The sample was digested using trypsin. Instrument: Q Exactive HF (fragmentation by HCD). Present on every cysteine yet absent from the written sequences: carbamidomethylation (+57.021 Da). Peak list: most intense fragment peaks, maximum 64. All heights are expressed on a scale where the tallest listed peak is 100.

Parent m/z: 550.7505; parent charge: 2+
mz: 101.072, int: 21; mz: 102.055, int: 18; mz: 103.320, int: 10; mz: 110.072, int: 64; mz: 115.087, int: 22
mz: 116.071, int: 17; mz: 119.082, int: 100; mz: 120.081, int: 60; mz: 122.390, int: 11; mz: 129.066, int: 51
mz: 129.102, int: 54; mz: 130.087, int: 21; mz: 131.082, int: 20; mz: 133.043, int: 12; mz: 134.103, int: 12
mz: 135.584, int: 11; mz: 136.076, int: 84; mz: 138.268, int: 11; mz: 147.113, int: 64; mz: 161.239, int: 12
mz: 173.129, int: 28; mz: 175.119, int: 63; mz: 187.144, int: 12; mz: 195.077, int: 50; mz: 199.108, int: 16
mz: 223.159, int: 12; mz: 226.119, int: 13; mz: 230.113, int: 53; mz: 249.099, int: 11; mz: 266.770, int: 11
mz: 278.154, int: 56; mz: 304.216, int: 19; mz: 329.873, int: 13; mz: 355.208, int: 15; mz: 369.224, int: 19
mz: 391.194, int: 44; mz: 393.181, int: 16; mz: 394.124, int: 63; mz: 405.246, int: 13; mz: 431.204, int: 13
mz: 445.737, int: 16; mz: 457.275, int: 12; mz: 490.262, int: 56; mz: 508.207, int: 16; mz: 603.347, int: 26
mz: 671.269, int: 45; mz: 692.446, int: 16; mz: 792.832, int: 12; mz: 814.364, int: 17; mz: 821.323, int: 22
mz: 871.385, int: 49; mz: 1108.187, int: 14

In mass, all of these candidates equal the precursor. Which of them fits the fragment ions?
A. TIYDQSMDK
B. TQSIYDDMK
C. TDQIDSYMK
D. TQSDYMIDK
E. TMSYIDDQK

B. Matches (b and y ions) = 2 for A, 7 for B, 2 for C, 3 for D and 2 for E.

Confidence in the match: high, 99%
Assigned peaks:
mz,ion
101.072,imm(Q)
129.102,y1-H2O+
130.087,y1-NH3+
136.076,imm(Y)
147.113,y1+
230.113,b2+
278.154,y2+
393.181,y3+
394.124,internal-YDD
508.207,y4+
671.269,y5+
871.385,y7+